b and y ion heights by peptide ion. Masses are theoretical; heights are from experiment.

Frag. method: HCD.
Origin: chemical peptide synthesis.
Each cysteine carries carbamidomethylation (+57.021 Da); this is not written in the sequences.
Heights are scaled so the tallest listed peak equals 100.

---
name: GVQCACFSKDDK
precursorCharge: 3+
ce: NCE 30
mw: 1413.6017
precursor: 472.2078
ions:
  - [147.11, 44.7, "y1"]
  - [157.10, 64.3, "b2"]
  - [262.14, 100.0, "y2"]
  - [285.16, 5.4, "b3"]
  - [370.18, 5.4, "y6^2"]
  - [377.17, 26.8, "y3"]
  - [450.20, 35.7, "y7^2"]
  - [485.72, 46.4, "y8^2"]
  - [505.26, 17.9, "y4"]
  - [565.73, 64.3, "y9^2"]
  - [592.29, 50.0, "y5"]
  - [629.76, 25.0, "y10^2"]
  - [739.36, 53.6, "y6"]
  - [899.39, 39.3, "y7"]
  - [970.43, 35.7, "y8"]
  - [1130.46, 3.6, "y9"]

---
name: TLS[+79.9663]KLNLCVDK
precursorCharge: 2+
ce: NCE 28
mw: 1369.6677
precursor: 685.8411
ions:
  - [147.11, 40.0, "y1"]
  - [215.14, 30.0, "b2"]
  - [262.14, 67.0, "y2"]
  - [361.21, 23.0, "y3"]
  - [495.28, 14.0, "y8^2"]
  - [521.24, 39.0, "y4"]
  - [578.78, 25.0, "y9^2"]
  - [634.32, 24.0, "y5"]
  - [748.37, 94.0, "y6"]
  - [861.45, 100.0, "y7"]
  - [989.54, 31.0, "y8"]
  - [1010.47, 8.0, "b8"]
  - [1156.54, 18.0, "y9"]

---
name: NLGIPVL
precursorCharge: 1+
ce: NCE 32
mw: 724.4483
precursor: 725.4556
ions:
  - [228.13, 93.0, "b2"]
  - [231.17, 8.0, "y2"]
  - [285.16, 100.0, "b3"]
  - [328.22, 96.0, "y3"]
  - [398.24, 8.0, "b4"]
  - [441.31, 2.0, "y4"]

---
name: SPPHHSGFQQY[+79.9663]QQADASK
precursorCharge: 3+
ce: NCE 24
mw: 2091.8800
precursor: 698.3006
ions:
  - [147.11, 4.0, "y1"]
  - [185.09, 25.0, "b2"]
  - [234.14, 8.0, "y2"]
  - [282.14, 1.0, "b3"]
  - [305.18, 12.0, "y3"]
  - [419.20, 2.0, "b4"]
  - [420.21, 10.0, "y4"]
  - [488.23, 18.0, "b9^2"]
  - [491.25, 11.0, "y5"]
  - [552.25, 24.0, "b10^2"]
  - [556.26, 4.0, "b5"]
  - [559.73, 13.0, "y9^2"]
  - [619.30, 13.0, "y6"]
  - [623.76, 14.0, "y10^2"]
  - [673.77, 24.0, "b11^2"]
  - [697.29, 2.0, "y11^2"]
  - [700.32, 1.0, "b7"]
  - [725.80, 4.0, "y12^2"]
  - [737.80, 10.0, "b12^2"]
  - [747.36, 17.0, "y7"]
  - [769.32, 7.0, "y13^2"]
  - [801.83, 8.0, "b13^2"]
  - [837.35, 2.0, "b14^2"]
  - [837.85, 13.0, "y14^2"]
  - [847.38, 9.0, "b8"]
  - [894.86, 14.0, "b15^2"]
  - [906.38, 9.0, "y15^2"]
  - [930.38, 8.0, "b16^2"]
  - [954.90, 100.0, "y16^2"]
  - [973.89, 6.0, "b17^2"]
  - [975.44, 10.0, "b9"]
  - [990.39, 19.0, "y8"]
  - [1118.45, 8.0, "y9"]